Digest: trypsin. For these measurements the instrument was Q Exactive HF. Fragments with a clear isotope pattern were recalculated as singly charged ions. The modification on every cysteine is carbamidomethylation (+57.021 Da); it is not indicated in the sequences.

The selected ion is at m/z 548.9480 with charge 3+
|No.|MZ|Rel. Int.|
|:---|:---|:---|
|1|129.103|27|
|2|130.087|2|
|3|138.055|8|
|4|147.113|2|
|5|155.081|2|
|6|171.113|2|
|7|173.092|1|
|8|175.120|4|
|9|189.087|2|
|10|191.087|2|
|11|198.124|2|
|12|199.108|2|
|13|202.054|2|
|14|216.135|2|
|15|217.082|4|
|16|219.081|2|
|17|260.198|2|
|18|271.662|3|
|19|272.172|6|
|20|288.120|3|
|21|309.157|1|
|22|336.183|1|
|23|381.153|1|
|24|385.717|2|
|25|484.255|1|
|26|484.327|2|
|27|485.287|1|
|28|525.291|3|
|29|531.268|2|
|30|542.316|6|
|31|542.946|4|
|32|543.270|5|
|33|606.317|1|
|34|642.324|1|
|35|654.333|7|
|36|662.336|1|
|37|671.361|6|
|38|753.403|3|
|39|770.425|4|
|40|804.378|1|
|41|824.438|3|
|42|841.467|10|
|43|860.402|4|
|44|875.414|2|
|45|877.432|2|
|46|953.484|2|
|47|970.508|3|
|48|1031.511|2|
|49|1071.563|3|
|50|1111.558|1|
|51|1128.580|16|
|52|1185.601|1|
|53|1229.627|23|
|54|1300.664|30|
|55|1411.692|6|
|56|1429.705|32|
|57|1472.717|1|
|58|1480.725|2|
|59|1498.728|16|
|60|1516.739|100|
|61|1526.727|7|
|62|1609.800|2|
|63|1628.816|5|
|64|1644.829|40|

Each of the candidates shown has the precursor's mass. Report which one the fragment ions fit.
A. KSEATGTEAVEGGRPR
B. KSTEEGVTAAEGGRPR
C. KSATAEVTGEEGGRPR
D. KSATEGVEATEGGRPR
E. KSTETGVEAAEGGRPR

Which one? A, KSEATGTEAVEGGRPR. Matched b and y ions: 20 for A, 10 for B, 10 for C, 12 for D and 10 for E.

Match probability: 99%
Assigned peaks: 171.113 -> internal AV, 173.092 -> b_3^2, 175.120 -> y_1, 189.087 -> internal SE-28, 198.124 -> b_2-18, 199.108 -> b_2-17, 216.135 -> b_2, 217.082 -> internal SE, 271.662 -> y_5^2, 272.172 -> y_2, 288.120 -> internal SEA, 336.183 -> y_6^2, 385.717 -> y_7^2, 525.291 -> y_5-17, 542.316 -> y_5, 542.946 -> precursor-18^3, 543.270 -> precursor-17^3, 606.317 -> y_12-18^2, 642.324 -> y_13-17^2, 654.333 -> y_6-17, 671.361 -> y_6, 753.403 -> y_7-17, 770.425 -> y_7, 804.378 -> b_8, 824.438 -> y_8-17, 841.467 -> y_8, 875.414 -> b_9, 953.484 -> y_9-17, 970.508 -> y_9, 1071.563 -> y_10, 1111.558 -> y_11-17, 1128.580 -> y_11, 1229.627 -> y_12, 1300.664 -> y_13, 1411.692 -> y_14-18, 1429.705 -> y_14, 1498.728 -> y_15-18, 1516.739 -> y_15, 1644.829 -> precursor